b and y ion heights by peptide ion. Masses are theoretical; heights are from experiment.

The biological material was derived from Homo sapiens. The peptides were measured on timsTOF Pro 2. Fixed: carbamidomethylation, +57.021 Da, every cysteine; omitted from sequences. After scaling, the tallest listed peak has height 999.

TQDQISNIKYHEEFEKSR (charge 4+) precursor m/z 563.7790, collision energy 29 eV
230.114[370][b2] 345.140[350][b3] 390.246[733][y3] 462.725[681][y7^2] 473.199[305][b4]
514.772[409][b9^2] 519.289[402][y4] 531.254[830][y8^2] 586.283[149][b5] 612.786[272][y9^2]
666.357[798][y5] 673.315[584][b6] 676.833[545][y10^2] 733.375[999][y11^2] 790.397[772][y12^2]
795.400[65][y6] 833.913[65][y13^2] 890.455[506][y14^2] 924.442[292][y7] 1011.998[539][y16^2]
1061.501[266][y8] 1224.564[272][y9] 1352.659[272][y10] 1465.743[130][y11]

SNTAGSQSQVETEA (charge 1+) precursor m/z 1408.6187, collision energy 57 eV
303.130[706][b3] 518.221[477][b6] 646.279[394][b7] 676.315[92][y6] 733.311[339][b8]
763.347[477][y7] 861.370[697][b9] 891.405[999][y8] 960.438[586][b10] 978.437[559][y9]
1035.459[247][y10] 1089.481[412][b11] 1106.496[247][y11] 1190.528[614][b12] 1207.544[275][y12]
1319.571[550][b13] 1321.587[110][y13]

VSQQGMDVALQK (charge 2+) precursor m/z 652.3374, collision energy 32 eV
315.166[448][b3] 388.255[192][y3] 443.225[951][b4] 459.293[999][y4] 500.246[408][b5]
558.361[456][y5] 631.287[576][b6] 673.388[719][y6] 746.314[431][b7] 804.428[551][y7]
845.382[160][b8] 861.450[607][y8] 916.419[384][b9] 989.508[815][y9] 1029.503[248][b10]
1117.567[208][y10] 1157.562[192][b11] 1204.599[232][y11]

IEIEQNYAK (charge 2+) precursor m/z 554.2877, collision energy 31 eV
243.134[476][b2] 356.218[323][b3] 381.213[476][y3] 495.256[564][y4] 623.315[494][y5]
727.362[294][b6] 752.357[823][y6] 865.441[999][y7] 994.484[617][y8]

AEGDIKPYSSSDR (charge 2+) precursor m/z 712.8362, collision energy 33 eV
373.135[582][b4] 486.219[446][b5] 614.314[514][b6] 711.367[553][b7] 714.305[485][y6]
811.358[999][y7] 939.453[475][y8] 961.463[388][b9] 1052.537[194][y9] 1224.585[359][y11]

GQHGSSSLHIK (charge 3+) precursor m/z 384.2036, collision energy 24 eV
255.674[580][y4^2] 260.197[364][y2] 323.146[999][b3] 380.168[358][b4] 397.256[682][y3]
414.732[607][y8^2] 467.200[364][b5] 483.262[479][y9^2] 510.340[277][y4] 554.232[304][b6]
597.372[358][y5] 641.264[952][b7] 684.404[74][y6] 754.348[149][b8] 771.436[486][y7]
828.457[216][y8]

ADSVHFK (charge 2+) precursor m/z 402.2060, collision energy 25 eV
294.181[288][y2] 431.240[553][y3] 510.231[85][b5] 530.309[215][y4] 617.341[999][y5]
657.299[158][b6] 732.367[941][y6]